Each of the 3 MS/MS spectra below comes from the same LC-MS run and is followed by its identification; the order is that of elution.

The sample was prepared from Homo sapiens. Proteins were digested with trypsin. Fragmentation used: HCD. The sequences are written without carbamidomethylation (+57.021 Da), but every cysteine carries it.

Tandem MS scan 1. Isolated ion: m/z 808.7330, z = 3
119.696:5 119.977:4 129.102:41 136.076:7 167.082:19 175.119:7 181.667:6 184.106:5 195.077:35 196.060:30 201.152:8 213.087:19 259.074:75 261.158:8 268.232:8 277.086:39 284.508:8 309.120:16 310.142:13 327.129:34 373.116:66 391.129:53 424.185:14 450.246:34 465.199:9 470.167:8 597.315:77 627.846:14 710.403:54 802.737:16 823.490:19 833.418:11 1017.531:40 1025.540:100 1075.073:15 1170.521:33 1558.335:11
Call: EM[Oxidation]NPPDNIKDTKSDIIFFQR
Estimated confidence: 0.90
Precursor mass error: -0.8 ppm; Protein: Interleukin-18 (IL18, Q14116)
Ion assignments: {"175.119": "y1", "450.246": "y3", "597.315": "y4", "710.403": "y5", "823.490": "y6", "1025.540": "y8", "627.846": "y10++", "1017.531": "y17++", "277.086": "b2", "391.129": "b3", "1170.521": "b10", "213.087": "b2-CH4SO", "259.074": "b2-H2O", "327.129": "b3-CH4SO", "373.116": "b3-H2O", "424.185": "b4-CH4SO", "470.167": "b4-H2O", "802.737": "p-H2O+++", "261.158": "IF internal", "310.142": "PPD internal"}

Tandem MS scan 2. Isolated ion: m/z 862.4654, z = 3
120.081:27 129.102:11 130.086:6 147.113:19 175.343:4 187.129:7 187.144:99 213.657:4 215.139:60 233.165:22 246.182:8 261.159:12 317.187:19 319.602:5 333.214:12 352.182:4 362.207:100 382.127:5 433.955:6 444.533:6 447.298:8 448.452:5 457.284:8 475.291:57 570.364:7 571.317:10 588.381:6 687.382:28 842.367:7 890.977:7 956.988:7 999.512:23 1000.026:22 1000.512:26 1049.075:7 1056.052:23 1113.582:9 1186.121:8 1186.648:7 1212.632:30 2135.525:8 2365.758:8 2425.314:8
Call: TIFIISMYKDSQPRGMAVTISVK
Estimated confidence: 0.90
Precursor mass error: -0.5 ppm; Protein: Interleukin-18 (IL18, Q14116)
Ion assignments: {"147.113": "y1", "246.182": "y2", "333.214": "y3", "687.382": "y13++", "999.512": "y18++", "1056.052": "y19++", "1186.121": "y21++", "215.139": "b2", "362.207": "b3", "475.291": "b4", "1212.632": "b10", "129.102": "y1-H2O", "130.086": "y1-NH3", "457.284": "b4-H2O", "570.364": "b5-H2O", "187.144": "a2", "447.298": "a4", "233.165": "IF-CO internal", "261.159": "IF internal", "120.081": "imm(F)"}

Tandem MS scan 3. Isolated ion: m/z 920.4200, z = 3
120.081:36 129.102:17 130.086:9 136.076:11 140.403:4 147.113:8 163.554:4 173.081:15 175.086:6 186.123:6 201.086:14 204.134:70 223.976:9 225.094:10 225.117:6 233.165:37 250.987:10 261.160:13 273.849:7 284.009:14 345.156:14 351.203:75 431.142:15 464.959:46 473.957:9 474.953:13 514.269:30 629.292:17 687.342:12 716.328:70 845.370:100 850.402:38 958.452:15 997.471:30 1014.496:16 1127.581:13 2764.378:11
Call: FIDNTLYFIAEDDENLESDYFGK selected as M+1
Estimated confidence: 0.90
Protein: Interleukin-18 (IL18, Q14116)
Ion assignments: {"147.113": "y1", "204.134": "y2", "351.203": "y3", "514.269": "y4", "629.292": "y5", "716.328": "y6", "845.370": "y7", "958.452": "y8", "261.160": "b2", "1014.496": "b8", "1127.581": "b9", "129.102": "y1-H2O", "130.086": "y1-NH3", "186.123": "y2-H2O", "687.342": "b6-NH3", "850.402": "b7-NH3", "997.471": "b8-NH3", "233.165": "a2", "201.086": "AE internal", "431.142": "AEDD internal", "120.081": "imm(F)", "136.076": "imm(Y)"}